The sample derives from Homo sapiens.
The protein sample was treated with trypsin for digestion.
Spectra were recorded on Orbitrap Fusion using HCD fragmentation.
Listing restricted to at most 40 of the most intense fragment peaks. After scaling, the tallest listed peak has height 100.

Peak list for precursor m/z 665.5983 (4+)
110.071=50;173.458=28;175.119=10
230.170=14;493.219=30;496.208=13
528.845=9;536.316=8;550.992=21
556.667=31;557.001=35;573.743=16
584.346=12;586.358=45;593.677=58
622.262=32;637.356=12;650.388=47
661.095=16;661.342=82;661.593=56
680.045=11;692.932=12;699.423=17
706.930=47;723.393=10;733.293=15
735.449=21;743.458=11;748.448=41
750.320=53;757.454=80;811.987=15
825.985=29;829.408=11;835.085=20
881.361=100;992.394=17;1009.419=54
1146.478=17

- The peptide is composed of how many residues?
  18 amino acid residues.

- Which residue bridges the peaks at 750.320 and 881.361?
  The interval measures 131.041 and matches methionine (M), residue mass 131.040.

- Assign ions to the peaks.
  110.071 [imm(H)], 175.119 [y1], 230.170 [cleaved tag], 493.219 [y4], 496.208 [y8-H2O²⁺], 528.845 [b5²⁺], 550.992 [b10³⁺], 573.743 [y9²⁺], 586.358 [b6²⁺], 593.677 [b11³⁺], 622.262 [y5], 637.356 [b12³⁺], 650.388 [b7²⁺], 661.095 [prec-H2O⁴⁺], 661.342 [prec-NH3⁴⁺], 661.593 [prec-NH3⁴⁺+i], 680.045 [b13³⁺], 699.423 [b4], 706.930 [b8²⁺], 733.293 [y6-NH3], 748.448 [b9-H2O²⁺], 750.320 [y6], 757.454 [b9²⁺], 825.985 [b10²⁺], 881.361 [y7], 992.394 [y8-NH3], 1009.419 [y8], 1146.478 [y9]

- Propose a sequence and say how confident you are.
  1. [+229.1629]-LLQDK[+229.1629]DQLTHQMQEGTC[+57.0215]R - 99%

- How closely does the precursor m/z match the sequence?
  We calculate m/z 665.5979, so the error is +0.7 ppm.